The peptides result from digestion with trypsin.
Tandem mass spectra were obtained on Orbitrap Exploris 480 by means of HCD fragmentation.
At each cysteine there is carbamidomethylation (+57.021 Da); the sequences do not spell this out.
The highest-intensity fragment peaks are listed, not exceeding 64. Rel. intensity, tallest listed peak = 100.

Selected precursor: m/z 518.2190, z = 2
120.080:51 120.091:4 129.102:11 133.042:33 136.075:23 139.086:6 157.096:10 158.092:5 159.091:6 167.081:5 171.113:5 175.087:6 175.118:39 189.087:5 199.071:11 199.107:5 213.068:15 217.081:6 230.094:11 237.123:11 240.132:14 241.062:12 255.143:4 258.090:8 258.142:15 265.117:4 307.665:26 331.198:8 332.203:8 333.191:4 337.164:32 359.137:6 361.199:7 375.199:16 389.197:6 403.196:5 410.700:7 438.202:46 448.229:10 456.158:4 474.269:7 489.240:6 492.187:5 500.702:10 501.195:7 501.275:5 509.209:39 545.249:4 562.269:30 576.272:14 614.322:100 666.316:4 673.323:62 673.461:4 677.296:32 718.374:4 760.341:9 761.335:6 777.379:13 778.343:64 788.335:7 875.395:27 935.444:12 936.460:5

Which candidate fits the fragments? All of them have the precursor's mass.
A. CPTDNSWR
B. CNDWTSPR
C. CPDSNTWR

A, CPTDNSWR.

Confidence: almost certain, 99%
Identified fragments: 133.042: a1, 158.092: y1-NH3, 159.091: immonium W, 175.118: y1, 230.094: a2, 258.090: b2, 359.137: b3, 361.199: y2, 438.202: y7(2+), 448.229: y3, 509.209: precursor-H2O(2+), 545.249: y4-NH3, 562.269: y4, 677.296: y5, 760.341: y6-H2O, 778.343: y6, 875.395: y7